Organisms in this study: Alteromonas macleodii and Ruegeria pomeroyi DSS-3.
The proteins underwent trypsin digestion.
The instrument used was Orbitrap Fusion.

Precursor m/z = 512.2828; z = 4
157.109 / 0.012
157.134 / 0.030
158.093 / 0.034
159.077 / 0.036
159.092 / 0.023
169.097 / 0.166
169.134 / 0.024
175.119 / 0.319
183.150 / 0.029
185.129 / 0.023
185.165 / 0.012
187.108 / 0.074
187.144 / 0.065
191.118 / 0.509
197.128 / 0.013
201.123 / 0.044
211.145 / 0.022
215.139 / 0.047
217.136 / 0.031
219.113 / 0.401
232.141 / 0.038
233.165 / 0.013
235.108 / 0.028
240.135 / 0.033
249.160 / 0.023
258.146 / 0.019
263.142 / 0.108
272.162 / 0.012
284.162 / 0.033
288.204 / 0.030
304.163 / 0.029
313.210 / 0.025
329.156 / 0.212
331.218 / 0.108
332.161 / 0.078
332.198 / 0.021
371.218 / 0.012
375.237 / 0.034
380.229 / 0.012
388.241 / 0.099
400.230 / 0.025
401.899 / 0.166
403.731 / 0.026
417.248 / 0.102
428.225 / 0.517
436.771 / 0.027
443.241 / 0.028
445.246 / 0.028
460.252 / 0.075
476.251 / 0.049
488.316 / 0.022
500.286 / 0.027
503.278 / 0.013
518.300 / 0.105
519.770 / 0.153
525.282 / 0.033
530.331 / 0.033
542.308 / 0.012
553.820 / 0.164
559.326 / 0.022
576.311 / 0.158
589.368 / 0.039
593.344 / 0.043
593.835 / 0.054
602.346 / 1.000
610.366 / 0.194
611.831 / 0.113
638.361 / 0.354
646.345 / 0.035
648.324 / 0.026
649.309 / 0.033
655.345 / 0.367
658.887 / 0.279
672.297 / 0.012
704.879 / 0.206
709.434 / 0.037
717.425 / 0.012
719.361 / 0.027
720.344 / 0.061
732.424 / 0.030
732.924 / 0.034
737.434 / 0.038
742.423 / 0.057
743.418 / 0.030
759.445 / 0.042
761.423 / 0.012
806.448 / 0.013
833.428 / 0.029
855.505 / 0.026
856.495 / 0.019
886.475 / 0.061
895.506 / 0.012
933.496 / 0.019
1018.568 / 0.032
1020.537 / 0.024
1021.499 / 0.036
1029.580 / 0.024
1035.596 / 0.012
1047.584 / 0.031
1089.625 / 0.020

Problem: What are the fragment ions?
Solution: 157.109 (y1-H2O+), 158.093 (y1-NH3+), 175.119 (y1+), 240.135 (int VSA-H2O), 258.146 (int VSA), 263.142 (b5++), 272.162 (int SAL), 313.210 (y2-H2O+), 329.156 (b3+), 331.218 (y2+), 371.218 (y3-NH3+), 388.241 (y3+), 400.230 (a4+), 403.731 (b8-H2O++), 428.225 (b4+), 476.251 (y8++), 519.770 (y9++), 525.282 (b5+), 576.311 (y10++), 610.366 (a6+), 611.831 (y11++), 638.361 (b6+), 646.345 (y12-H2O++), 648.324 (y5-H2O+), 649.309 (y5-NH3+), 655.345 (y12++), 704.879 (y13++), 709.434 (a7+), 719.361 (y6-H2O+), 720.344 (y6-NH3+), 737.434 (b7+), 761.423 (y14++), 806.448 (b8-H2O+), 833.428 (y7-NH3+), 895.506 (b9+), 933.496 (y8-H2O+), 1021.499 (y9-NH3+)

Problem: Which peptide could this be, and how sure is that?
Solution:
#1 RGDVPIVSALSTLAYDGRR (very high)
Further peaks fit a co-eluting peptide: AFLPAYLSLVERR, charge 3, m/z 512.30; its peaks: 219.113 (b2+), 332.198 (b3+), 500.286 (b5+), 759.445 (y6+), 1035.596 (y8+)